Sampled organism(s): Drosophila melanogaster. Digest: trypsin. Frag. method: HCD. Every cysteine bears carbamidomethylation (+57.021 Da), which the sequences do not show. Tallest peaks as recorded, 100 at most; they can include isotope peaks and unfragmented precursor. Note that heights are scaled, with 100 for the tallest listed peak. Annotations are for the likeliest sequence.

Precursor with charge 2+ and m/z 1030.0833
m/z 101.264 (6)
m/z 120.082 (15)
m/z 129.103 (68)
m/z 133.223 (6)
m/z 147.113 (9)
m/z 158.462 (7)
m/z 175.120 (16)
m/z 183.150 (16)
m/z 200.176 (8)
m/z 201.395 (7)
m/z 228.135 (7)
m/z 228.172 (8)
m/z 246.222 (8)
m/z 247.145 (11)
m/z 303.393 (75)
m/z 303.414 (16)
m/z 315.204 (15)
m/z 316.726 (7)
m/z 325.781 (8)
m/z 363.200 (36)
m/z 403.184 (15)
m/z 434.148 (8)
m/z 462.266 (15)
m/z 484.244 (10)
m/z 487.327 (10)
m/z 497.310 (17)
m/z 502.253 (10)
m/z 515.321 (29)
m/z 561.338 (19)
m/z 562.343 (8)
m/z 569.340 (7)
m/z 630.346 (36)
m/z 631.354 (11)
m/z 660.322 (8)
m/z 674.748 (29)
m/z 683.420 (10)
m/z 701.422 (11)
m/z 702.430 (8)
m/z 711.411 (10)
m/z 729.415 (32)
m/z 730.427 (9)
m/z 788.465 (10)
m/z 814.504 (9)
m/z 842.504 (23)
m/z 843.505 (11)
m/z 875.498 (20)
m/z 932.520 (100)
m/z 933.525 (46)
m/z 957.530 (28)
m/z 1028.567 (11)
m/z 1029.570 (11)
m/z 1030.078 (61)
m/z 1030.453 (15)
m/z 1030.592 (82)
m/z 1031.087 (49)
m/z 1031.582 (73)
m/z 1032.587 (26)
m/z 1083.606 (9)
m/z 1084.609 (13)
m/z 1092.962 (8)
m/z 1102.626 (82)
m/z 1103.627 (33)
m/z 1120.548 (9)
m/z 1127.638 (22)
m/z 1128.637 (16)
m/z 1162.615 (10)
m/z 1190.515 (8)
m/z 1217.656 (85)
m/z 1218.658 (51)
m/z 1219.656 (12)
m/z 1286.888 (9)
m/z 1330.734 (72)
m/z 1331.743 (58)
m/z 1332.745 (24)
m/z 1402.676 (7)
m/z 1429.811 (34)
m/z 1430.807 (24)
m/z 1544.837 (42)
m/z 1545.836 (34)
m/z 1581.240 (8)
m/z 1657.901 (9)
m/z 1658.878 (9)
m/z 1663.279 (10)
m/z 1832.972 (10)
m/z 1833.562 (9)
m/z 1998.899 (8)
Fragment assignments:
mz,ion
175.120,y1 +R
363.200,y3 +ST
462.266,y4 +V
561.338,y5 +V
788.465,y7 +NI
875.498,y8 +S
932.520,y9 +G
1102.626,y11 +AV
1217.656,y12 +D
1330.734,y13 +L
1429.811,y14 +V
1544.837,y15 +D
228.172,b2 +KV
315.204,b3 +S
515.321,b5 +SI
630.346,b6 +D
729.415,b7 +V
842.504,b8 +L
957.530,b9 +D
1127.638,b11 +AV
1084.609,y11-H2O
497.310,b5-H2O
711.411,b7-H2O
200.176,a2
487.327,a5
701.422,a7
814.504,a8
1030.078,prec(2+)
228.135,int. NI
403.184,int. SSID
562.343,y5 iso1
631.354,b6 iso1
702.430,a7 iso1
843.505,b8 iso1
933.525,y9 iso1
1103.627,y11 iso1
1128.637,b11 iso1
1218.658,y12 iso1
1219.656,y12 iso2
1331.743,y13 iso1
1332.745,y13 iso2
1430.807,y14 iso1
1545.836,y15 iso1
Rank 1: KVSSIDVLDAVGSNIVVSTR
Chance of being right: 99%
Mods: none; Chemical formula: C88H155N25O31; Calculated mass: 2058.1321 Da; Bond coverage: 14 of 19; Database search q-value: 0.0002; Measured neutral mass: 2058.152 Da; Order taken from the database: K1-V2, S4-I5, A10-V11, N14-I15, S18-T19